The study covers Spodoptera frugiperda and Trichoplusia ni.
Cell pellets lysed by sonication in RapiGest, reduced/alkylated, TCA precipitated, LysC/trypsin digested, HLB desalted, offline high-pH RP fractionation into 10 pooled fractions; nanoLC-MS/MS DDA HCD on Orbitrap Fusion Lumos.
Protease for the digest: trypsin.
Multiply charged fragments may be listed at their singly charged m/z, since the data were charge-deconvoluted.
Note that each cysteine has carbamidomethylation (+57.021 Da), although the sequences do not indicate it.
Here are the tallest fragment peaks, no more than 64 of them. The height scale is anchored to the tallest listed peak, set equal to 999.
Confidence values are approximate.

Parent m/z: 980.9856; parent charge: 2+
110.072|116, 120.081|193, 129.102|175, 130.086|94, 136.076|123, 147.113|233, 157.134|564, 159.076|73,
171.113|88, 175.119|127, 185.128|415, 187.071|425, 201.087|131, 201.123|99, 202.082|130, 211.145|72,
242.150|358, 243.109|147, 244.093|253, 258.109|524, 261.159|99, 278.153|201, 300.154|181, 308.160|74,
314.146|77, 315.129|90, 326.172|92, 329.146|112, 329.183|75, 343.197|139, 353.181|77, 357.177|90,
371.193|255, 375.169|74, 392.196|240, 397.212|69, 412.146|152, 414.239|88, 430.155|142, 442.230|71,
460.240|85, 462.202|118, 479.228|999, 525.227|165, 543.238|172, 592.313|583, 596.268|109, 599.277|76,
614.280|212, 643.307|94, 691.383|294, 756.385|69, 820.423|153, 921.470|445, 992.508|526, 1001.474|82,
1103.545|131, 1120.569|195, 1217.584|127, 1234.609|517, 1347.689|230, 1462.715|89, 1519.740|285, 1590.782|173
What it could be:
1. ALGEAGDINQATEVISNMK 90%
2. ALGEAGDLNQATEVISNMK 10%
These differ only by I and L, which have the same mass.
Modifications: none
Monoisotopic mass: 1959.9572 Da
Precursor mass error: -0.3 ppm
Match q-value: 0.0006
Neutral mass: 1959.957 Da
Peak annotations, taking the likeliest candidate: 147.113 is y1; 278.153 is y2; 392.196 is y3; 479.228 is y4; 592.313 is y5; 691.383 is y6; 820.423 is y7; 921.470 is y8; 992.508 is y9; 1120.569 is y10; 1234.609 is y11; 1347.689 is y12; 1462.715 is y13; 1519.740 is y14; 1590.782 is y15; 185.128 is b2; 242.150 is b3; 371.193 is b4; 442.230 is b5; 614.280 is b7; 129.102 is y1-H2O; 130.086 is y1-NH3; 375.169 is y3-NH3; 462.202 is y4-NH3; 1103.545 is y10-NH3; 1217.584 is y11-NH3; 353.181 is b4-H2O; 596.268 is b7-H2O; 157.134 is a2; 343.197 is a4; 159.076 is GE-CO internal; 171.113 is LG internal; 187.071 is GE internal; 201.087 is EA internal; 201.123 is IS internal; 202.082 is SN internal; 243.109 is NQ internal; 244.093 is AGD internal; 258.109 is GEA internal; 300.154 is LGE internal; 314.146 is NQA internal; 315.129 is GEAG internal; 357.177 is AGDI internal